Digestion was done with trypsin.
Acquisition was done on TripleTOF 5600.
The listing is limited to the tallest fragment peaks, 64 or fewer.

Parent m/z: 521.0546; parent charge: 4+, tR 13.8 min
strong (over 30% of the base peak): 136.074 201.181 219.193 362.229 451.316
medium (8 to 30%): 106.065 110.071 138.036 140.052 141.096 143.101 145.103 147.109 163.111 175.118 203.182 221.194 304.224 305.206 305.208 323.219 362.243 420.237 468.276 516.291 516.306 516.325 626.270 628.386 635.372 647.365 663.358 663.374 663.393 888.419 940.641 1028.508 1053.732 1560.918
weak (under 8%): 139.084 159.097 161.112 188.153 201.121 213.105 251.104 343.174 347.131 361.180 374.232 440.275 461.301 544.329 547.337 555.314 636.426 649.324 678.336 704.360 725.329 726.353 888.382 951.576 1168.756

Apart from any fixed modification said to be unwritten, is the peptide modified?
Yes, the following: an iTRAQ 8-plex tag on the N-terminus, an iTRAQ 8-plex tag on K10 and an iTRAQ 8-plex tag on K11.

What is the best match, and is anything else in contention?
[iTRAQ8plex]-GPGFYSDIGK[iTRAQ8plex]K[iTRAQ8plex] (0.99)

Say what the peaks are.
136.074 immonium Y
362.229 b1
451.316 y1
516.306 b3
628.386 y6^2
663.374 b4
940.641 y3
1028.508 b7
1053.732 y4
1168.756 y5

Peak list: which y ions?
y1, y3, y4, y5 and y6.

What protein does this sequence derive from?
Mitochondrial outer membrane protein porin (Ahy_A05g025777, A0A445D9G4), residues 4 to 14 (shared; other genes: 1).

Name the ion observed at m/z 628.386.
The peak at m/z 628.386 is assigned to y6^2, which represents the last 6 residues (SDIGKK), charge 2+.